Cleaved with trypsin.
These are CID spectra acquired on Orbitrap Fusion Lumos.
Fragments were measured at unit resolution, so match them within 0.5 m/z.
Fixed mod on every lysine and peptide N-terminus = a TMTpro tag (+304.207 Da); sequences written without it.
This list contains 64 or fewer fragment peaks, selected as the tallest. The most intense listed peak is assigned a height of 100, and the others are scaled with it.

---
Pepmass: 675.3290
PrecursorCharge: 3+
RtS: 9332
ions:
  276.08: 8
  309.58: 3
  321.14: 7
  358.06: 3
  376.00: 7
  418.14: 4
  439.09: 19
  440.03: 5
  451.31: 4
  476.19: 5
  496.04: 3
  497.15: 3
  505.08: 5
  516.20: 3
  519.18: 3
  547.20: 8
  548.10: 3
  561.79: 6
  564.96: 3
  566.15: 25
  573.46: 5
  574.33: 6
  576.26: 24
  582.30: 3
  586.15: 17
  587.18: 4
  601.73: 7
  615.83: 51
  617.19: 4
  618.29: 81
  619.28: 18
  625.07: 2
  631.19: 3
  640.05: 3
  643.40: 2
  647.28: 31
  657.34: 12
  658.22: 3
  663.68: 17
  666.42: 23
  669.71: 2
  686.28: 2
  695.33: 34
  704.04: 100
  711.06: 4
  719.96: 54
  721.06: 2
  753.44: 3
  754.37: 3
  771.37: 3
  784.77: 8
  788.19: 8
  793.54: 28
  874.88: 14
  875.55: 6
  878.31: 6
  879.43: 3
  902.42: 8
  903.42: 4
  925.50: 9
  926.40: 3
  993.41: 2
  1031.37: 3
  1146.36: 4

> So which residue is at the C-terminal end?
Arginine, symbol R.

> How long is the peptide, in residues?
Length: 13 residues.

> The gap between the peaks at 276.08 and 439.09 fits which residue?
Between the peaks lies a gap of 163.01, matching tyrosine (Y), for which the residue mass is 163.06.

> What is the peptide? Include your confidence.
  ELAPYDENW[Oxidation]FYTR (prob. 90%)

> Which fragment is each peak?
y2	276.08
y3	439.09
y4	586.15
y5	788.19
y6	902.42
y7	1031.37
y7^2	516.20
y8	1146.36
y10^2	704.04
b2	547.20
b3	618.29
b5	878.31
b6	993.41
b6^2	497.15
b7^2	561.79
b9^2	719.96
b10^2	793.54
b11^2	874.88
b12^2	925.50
a2	519.18
y3 13C	440.03
b2 13C	548.10
y4 13C	587.18
b3 13C	619.28
b5 13C	879.43
y6 13C	903.42

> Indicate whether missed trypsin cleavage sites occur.
No missed sites.

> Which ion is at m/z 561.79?
m/z 561.79 is b7^2: the first 7 residues (ELAPYDE), charge 2+.